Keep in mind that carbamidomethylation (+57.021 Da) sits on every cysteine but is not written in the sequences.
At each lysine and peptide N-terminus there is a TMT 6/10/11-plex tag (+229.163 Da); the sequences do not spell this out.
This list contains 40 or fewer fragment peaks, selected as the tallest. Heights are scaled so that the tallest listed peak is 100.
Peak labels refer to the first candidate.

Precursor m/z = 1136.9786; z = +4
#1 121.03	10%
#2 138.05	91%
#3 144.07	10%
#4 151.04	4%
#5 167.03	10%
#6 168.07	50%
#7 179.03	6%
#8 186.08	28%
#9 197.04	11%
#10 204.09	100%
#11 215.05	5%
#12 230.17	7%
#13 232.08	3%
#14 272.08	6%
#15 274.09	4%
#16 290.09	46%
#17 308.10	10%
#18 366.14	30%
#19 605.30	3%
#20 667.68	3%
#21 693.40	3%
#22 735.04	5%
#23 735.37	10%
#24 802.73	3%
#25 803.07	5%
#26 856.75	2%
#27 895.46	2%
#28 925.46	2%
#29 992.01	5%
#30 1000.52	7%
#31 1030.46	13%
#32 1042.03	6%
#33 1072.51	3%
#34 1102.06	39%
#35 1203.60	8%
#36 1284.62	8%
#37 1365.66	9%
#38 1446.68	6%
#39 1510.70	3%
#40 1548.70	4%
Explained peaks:
ion	m/z
b6	925.46
b7 +F	1072.51
b8²⁺ +H	605.30
b11 +VSD	1510.70
oxonium HexNAc fragment	138.05
oxonium HexNAc fragment	144.07
oxonium HexNAc-2H2O	168.07
oxonium HexNAc-H2O	186.08
oxonium HexNAc	204.09
oxonium NeuGc-H2O	290.09
oxonium NeuGc	308.10
oxonium HexHexNAc	366.14
Y1³⁺	735.04
Y2³⁺	802.73
Y3³⁺	856.75
Y0²⁺	1000.52
Y1²⁺	1102.06
Y2²⁺	1203.60
Y3²⁺	1284.62
Y4²⁺	1365.66
Y5²⁺	1446.68
tag ion	230.17
Y1³⁺ 13C	735.37
Y2³⁺ 13C	803.07
Peptide candidates: {"HTEQAEFHVSDN(HexNAc4Hex5NeuGc3)K as its M+1 isotope": "very likely, 90%"}
Calculated monoisotopic mass: 4542.8691 Da; Intensity explained: 84%; Cleavages seen: 4 of 12; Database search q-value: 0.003; Neutral mass: 4543.885 Da (M+1 peak); Order taken from the database: H1-E6, V9-D11, N12-K13

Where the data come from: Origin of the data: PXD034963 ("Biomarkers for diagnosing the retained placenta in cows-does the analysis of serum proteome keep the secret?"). organism=Bos taurus. The sample: material: serum; time: 12-24 h after calving; mixed groups: retained placenta and physiologic puerperium samples plus pooled internal standard. Proteolytic enzyme: trypsin. Acquisition was done on Q Exactive.